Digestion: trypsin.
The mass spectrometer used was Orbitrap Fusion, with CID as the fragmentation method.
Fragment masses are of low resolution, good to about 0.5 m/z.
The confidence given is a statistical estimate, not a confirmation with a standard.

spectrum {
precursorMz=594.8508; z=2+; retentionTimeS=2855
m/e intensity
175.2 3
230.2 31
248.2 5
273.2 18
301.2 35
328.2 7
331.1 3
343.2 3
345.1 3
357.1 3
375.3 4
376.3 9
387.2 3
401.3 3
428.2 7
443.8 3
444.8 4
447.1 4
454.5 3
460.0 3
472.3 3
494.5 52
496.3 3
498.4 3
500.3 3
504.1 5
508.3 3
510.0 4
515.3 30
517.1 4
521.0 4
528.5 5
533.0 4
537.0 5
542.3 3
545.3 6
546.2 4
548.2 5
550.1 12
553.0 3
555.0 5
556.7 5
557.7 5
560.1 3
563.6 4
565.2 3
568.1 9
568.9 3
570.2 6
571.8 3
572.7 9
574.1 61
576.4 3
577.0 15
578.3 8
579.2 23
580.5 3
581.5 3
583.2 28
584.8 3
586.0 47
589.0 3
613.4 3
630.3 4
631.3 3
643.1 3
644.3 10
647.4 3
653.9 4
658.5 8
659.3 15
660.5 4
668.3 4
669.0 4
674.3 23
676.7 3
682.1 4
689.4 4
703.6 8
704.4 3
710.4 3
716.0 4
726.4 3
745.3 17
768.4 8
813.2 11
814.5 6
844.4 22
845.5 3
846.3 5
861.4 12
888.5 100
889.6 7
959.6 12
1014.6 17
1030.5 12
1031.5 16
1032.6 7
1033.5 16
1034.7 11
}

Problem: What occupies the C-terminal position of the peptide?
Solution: Arginine (R)

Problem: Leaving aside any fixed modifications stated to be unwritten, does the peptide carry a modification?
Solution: Yes; a TMT 6/10/11-plex tag on the N-terminus and acetylation on K7.

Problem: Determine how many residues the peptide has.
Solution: The peptide is 8 residues long.

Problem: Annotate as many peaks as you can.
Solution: 175.2 -> y1; 273.2 -> a1; 301.2 -> b1; 345.1 -> y2; 515.3 -> y4; 545.3 -> b3; 586.0 -> precursor-H2O++; 644.3 -> y5; 674.3 -> b4; 745.3 -> b5; 844.4 -> b6; 845.5 -> b6 isotope; 888.5 -> y7; 889.6 -> y7 isotope; 1014.6 -> b7

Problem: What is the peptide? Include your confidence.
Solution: (+229.16)-APFEAVK(+42.01)R [99%]

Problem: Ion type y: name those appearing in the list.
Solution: y1, y2, y4, y5 and y7.